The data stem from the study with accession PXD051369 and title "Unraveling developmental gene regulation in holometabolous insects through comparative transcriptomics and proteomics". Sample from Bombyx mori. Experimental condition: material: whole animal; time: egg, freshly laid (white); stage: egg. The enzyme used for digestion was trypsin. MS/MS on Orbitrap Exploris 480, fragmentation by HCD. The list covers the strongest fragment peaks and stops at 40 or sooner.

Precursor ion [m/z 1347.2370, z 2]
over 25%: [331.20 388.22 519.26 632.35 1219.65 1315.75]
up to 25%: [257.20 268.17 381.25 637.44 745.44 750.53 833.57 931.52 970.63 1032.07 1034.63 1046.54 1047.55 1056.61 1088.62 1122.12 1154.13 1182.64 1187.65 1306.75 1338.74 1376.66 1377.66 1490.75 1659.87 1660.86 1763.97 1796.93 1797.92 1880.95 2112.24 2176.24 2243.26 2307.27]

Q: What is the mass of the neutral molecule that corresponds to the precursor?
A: The m/z less the proton mass (1.00728), all multiplied by 2, is 2692.459 Da.

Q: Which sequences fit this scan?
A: KKPVALLM[Oxidation]HGLLGSADDWLLMGPSK, probability 0.99

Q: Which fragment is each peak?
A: {"y3+": 331.20, "y4+": 388.22, "y5+": 519.26, "y6+": 632.35, "y8+": 931.52, "y9+": 1046.54, "y13+": 1376.66, "b2+": 257.20, "b6+": 637.44, "b7+": 750.53, "b9+": 1034.63, "b8-CH4SO+": 833.57, "b9-CH4SO+": 970.63, "PVA internal": 268.17, "PVAL internal": 381.25, "y9+ isotope": 1047.55, "y13+ isotope": 1377.66}

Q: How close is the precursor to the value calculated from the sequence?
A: Theoretical m/z 1347.2295; mass error +5.6 ppm.

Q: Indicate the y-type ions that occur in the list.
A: y3, y4, y5, y6, y8, y9 and y13.

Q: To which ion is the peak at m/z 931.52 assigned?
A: The ion y8+ accounts for m/z 931.52: the last 8 residues (WLLMGPSK), charge 1+.